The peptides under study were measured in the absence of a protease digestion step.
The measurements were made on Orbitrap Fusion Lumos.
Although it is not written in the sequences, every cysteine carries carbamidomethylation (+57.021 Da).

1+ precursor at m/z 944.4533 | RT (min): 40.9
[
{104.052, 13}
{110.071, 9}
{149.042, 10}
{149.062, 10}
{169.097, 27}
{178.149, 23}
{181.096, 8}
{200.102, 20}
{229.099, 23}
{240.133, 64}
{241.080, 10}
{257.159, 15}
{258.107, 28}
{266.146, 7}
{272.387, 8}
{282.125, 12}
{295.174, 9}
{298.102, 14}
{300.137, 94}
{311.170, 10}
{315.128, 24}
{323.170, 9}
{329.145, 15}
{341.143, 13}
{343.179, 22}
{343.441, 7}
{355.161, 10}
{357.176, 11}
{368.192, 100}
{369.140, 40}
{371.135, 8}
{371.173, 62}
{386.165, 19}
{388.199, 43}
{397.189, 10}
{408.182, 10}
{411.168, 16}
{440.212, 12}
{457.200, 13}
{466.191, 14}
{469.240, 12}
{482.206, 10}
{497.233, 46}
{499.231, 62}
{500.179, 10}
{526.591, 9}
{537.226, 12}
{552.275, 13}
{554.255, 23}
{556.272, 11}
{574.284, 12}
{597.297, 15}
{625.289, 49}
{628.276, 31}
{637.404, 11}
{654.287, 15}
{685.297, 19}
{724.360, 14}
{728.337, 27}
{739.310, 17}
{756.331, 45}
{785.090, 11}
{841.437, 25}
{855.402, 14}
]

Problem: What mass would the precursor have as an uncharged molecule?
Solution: 943.446 Da, where the mass equals 1 times (m/z − 1.00728).

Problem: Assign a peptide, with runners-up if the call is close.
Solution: MPAAQEGAVA (99%)

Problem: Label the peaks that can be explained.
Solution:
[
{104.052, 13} imm(M)
{110.071, 9} ?
{149.042, 10} ?
{149.062, 10} ?
{169.097, 27} ?
{178.149, 23} ?
{181.096, 8} ?
{200.102, 20} ?
{229.099, 23} b2
{240.133, 64} PAA internal
{241.080, 10} ?
{257.159, 15} ?
{258.107, 28} EGA internal
{266.146, 7} ?
{272.387, 8} ?
{282.125, 12} ?
{295.174, 9} ?
{298.102, 14} ?
{300.137, 94} b3
{311.170, 10} ?
{315.128, 24} QEG internal
{323.170, 9} ?
{329.145, 15} AQE internal
{341.143, 13} ?
{343.179, 22} a4
{343.441, 7} ?
{355.161, 10} ?
{357.176, 11} EGAV internal
{368.192, 100} PAAQ internal
{369.140, 40} ?
{371.135, 8} ?
{371.173, 62} b4
{386.165, 19} AQEG internal
{388.199, 43} ?
{397.189, 10} ?
{408.182, 10} ?
{411.168, 16} ?
{440.212, 12} ?
{457.200, 13} ?
{466.191, 14} ?
{469.240, 12} ?
{482.206, 10} b5-NH3
{497.233, 46} PAAQE internal
{499.231, 62} b5
{500.179, 10} ?
{526.591, 9} ?
{537.226, 12} ?
{552.275, 13} ?
{554.255, 23} PAAQEG internal
{556.272, 11} y6-H2O
{574.284, 12} y6
{597.297, 15} ?
{625.289, 49} ?
{628.276, 31} b6
{637.404, 11} ?
{654.287, 15} ?
{685.297, 19} b7
{724.360, 14} ?
{728.337, 27} a8
{739.310, 17} b8-NH3
{756.331, 45} b8
{785.090, 11} ?
{841.437, 25} ?
{855.402, 14} b9
]